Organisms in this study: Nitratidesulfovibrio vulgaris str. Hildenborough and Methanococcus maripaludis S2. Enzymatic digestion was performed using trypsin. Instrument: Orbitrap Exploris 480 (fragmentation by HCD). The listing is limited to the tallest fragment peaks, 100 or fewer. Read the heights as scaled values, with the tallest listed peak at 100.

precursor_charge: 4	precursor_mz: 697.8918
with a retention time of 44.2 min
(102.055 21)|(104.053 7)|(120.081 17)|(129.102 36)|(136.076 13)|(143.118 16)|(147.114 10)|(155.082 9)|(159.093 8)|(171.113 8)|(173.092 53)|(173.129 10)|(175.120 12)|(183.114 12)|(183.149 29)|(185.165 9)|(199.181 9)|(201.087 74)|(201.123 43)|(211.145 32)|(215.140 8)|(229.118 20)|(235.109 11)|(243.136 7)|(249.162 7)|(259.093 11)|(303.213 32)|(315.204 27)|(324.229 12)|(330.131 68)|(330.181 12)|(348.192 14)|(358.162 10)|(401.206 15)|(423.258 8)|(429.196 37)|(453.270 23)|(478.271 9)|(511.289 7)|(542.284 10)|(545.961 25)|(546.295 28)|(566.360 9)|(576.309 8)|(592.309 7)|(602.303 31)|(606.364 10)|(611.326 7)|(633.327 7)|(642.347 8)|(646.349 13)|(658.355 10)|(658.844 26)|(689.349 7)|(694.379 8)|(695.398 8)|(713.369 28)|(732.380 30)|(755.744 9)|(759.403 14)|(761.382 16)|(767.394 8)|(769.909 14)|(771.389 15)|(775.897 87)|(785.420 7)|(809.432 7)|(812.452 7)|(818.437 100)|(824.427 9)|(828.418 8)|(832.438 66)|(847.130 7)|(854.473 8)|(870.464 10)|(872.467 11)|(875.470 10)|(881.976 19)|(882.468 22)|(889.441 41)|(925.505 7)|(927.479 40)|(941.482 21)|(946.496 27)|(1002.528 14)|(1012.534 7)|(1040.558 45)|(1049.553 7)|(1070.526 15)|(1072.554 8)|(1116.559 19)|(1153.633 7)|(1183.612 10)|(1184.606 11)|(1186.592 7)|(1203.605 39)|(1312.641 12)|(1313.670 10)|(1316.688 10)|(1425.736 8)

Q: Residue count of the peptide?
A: 25 residues in total.

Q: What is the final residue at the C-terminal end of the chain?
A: Lysine, symbol K.

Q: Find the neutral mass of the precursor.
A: Using (m/z − 1.00728) × 4, the mass is 2787.538 Da.

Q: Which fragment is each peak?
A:
* 147.114 = y1
* 315.204 = y3
* 478.271 = y4
* 606.364 = y5
* 941.482 = y8
* 1070.526 = y9
* 1183.612 = y10
* 592.309 = y10(2+)
* 1312.641 = y11
* 1425.736 = y12
* 713.369 = y12(2+)
* 769.909 = y13(2+)
* 818.437 = y14(2+)
* 545.961 = y14(3+)
* 759.403 = y20(3+)
* 229.118 = b2
* 642.347 = b6
* 771.389 = b7
* 870.464 = b8
* 927.479 = b9
* 1040.558 = b10
* 1153.633 = b11
* 129.102 = y1-18
* 761.382 = y13-17(2+)
* 809.432 = y14-18(2+)
* 201.123 = a2
* 324.229 = internal LIP
* 358.162 = internal VEE
* 429.196 = internal EIEG
* 453.270 = internal PLIE
* 566.360 = internal PLIEI
* 695.398 = internal PLIEIE
* 102.055 = Imm-E
* 136.076 = Imm-Y
* 546.295 = y14(3+) iso1
* 1184.606 = y10 iso1

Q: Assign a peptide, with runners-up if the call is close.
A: DLGKVEEVGLIPLIEIEGYDKYPAK
Probability correct: 90%

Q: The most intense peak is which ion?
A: m/z 818.437 represents y14(2+), namely the last 14 residues (PLIEIEGYDKYPAK), charge 2+.